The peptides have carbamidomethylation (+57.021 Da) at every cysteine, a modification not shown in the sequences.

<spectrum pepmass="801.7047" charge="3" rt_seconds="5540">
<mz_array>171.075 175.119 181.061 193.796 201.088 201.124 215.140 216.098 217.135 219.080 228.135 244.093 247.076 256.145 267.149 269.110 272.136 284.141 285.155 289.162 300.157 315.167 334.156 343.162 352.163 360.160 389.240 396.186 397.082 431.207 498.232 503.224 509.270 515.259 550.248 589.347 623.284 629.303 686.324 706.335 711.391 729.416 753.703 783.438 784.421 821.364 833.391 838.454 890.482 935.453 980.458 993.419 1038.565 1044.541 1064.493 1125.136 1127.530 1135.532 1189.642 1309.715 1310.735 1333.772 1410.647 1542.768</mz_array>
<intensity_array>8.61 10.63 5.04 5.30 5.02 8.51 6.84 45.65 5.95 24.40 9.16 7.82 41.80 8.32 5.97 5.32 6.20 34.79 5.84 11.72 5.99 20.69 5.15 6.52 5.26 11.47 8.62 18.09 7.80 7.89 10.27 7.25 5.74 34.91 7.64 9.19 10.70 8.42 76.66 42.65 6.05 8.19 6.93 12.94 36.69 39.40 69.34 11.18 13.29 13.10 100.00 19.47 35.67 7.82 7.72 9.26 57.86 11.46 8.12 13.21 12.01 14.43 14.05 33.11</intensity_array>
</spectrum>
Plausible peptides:
#1 VQDPFSDGFPWFFFGNPENR | 0.99
Mods: none
Formula: C115H147N27O31
Calculated mass: 2402.0756 Da
Matched intensity: 47%
Backbone bonds with an ion: 10 of 19
Observed mass: 2402.092 Da
Order not fixed by the main ion series: V1-Q2, P4-W11, P17-E18
Identified fragments: 980.458 [y8]; 686.324 [y6]; 833.391 [y7]; 1127.530 [y9]; 216.098 [internal-QD-CO]; 515.259 [y4]; 284.141 [internal-PW]; 315.167 [a3]; 289.162 [y2]; 175.119 [y1]; 498.232 [y4-NH3]; 228.135 [b2]; 629.303 [y5]; 256.145 [internal-PW-CO]; 431.207 [internal-FPW]; 244.093 [internal-QD]; 343.162 [b3]; 272.136 [y2-NH3]; 334.156 [internal-WF]
Probably co-isolated: DMLIAMLYQDAAELDGVNSSDK, charge 3, m/z 800.38; its peaks: 247.076 [b2]; 360.160 [b3]; 550.248 [y5]; 706.335 [y7]; 821.364 [y8]

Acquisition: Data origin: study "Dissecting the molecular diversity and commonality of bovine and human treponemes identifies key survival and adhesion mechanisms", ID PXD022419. Recorded for this sample: organism: Treponema phagedenis; material: cell pellet. The digestion used trypsin. Spectrometer: Q Exactive.